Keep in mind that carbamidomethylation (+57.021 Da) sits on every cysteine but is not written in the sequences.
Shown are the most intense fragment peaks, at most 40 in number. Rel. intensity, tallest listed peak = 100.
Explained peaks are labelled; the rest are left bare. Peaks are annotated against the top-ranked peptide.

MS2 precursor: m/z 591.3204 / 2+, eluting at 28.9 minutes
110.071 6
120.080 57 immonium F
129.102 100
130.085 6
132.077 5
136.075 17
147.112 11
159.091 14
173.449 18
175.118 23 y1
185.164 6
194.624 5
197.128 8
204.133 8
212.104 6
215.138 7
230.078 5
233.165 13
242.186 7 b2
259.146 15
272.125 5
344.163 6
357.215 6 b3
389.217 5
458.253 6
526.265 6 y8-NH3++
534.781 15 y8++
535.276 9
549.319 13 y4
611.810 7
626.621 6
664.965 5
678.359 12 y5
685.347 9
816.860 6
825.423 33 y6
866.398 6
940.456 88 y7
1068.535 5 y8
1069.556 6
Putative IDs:
* LKDFENFLR - high, 99%
Modified residues: none
Molecular formula: C55H84N14O15
Theoretical neutral mass: 1180.6241 Da
Precursor mass error: +1.9 ppm
Backbone bonds with an ion: 6 of 8
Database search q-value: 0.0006
Source protein: Putative phage tail component domain protein (HMPREF0397_1336, D5RDQ1)
Residues: 221-229
Taxon: Fusobacterium nucleatum

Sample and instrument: The sample derives from Fusobacterium nucleatum subsp. nucleatum ATCC 23726. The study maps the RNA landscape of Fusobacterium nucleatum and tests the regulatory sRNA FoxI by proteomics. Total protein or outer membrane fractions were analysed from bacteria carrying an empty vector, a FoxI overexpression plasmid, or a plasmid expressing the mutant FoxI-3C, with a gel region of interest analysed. The sample: strain: ATCC 23726. Protease: trypsin. Acquired on Orbitrap Fusion with HCD.